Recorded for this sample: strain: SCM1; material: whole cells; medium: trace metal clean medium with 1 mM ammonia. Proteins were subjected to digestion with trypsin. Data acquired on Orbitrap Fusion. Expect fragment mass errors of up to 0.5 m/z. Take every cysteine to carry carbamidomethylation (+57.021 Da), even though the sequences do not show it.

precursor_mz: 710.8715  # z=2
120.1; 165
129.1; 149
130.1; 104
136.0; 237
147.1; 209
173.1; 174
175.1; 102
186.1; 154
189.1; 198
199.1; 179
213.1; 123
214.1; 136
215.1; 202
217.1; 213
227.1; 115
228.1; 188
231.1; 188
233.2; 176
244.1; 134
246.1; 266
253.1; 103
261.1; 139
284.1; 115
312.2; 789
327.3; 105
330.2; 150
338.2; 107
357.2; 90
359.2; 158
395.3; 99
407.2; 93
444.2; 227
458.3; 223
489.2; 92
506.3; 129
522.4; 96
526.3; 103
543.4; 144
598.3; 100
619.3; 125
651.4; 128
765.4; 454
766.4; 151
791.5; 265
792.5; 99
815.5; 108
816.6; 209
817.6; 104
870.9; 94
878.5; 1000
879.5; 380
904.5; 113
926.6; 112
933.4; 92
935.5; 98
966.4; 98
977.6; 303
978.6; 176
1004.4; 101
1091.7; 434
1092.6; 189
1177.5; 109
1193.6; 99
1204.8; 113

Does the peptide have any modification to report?
No reportable modification.

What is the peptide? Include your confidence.
DTLNVINEDFIK, secure

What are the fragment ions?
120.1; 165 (imm F)
129.1; 149 (y1-H2O)
130.1; 104 (unknown)
136.0; 237 (unknown)
147.1; 209 (y1)
173.1; 174 (unknown)
175.1; 102 (unknown)
186.1; 154 (unknown)
189.1; 198 (a2)
199.1; 179 (b2-H2O)
213.1; 123 (unknown)
214.1; 136 (unknown)
215.1; 202 (unknown)
217.1; 213 (b2)
227.1; 115 (unknown)
228.1; 188 (unknown)
231.1; 188 (unknown)
233.2; 176 (unknown)
244.1; 134 (unknown)
246.1; 266 (unknown)
253.1; 103 (unknown)
261.1; 139 (unknown)
284.1; 115 (unknown)
312.2; 789 (b3-H2O)
327.3; 105 (unknown)
330.2; 150 (b3)
338.2; 107 (unknown)
357.2; 90 (unknown)
359.2; 158 (unknown)
395.3; 99 (unknown)
407.2; 93 (y3)
444.2; 227 (b4)
458.3; 223 (unknown)
489.2; 92 (unknown)
506.3; 129 (unknown)
522.4; 96 (y4)
526.3; 103 (b5-NH3)
543.4; 144 (b5)
598.3; 100 (unknown)
619.3; 125 (unknown)
651.4; 128 (y5)
765.4; 454 (y6)
766.4; 151 (y6+i)
791.5; 265 (unknown)
792.5; 99 (unknown)
815.5; 108 (unknown)
816.6; 209 (unknown)
817.6; 104 (unknown)
870.9; 94 (unknown)
878.5; 1000 (y7)
879.5; 380 (y7+i)
904.5; 113 (unknown)
926.6; 112 (unknown)
933.4; 92 (unknown)
935.5; 98 (unknown)
966.4; 98 (unknown)
977.6; 303 (y8)
978.6; 176 (y8+i)
1004.4; 101 (unknown)
1091.7; 434 (y9)
1092.6; 189 (y9+i)
1177.5; 109 (unknown)
1193.6; 99 (unknown)
1204.8; 113 (y10)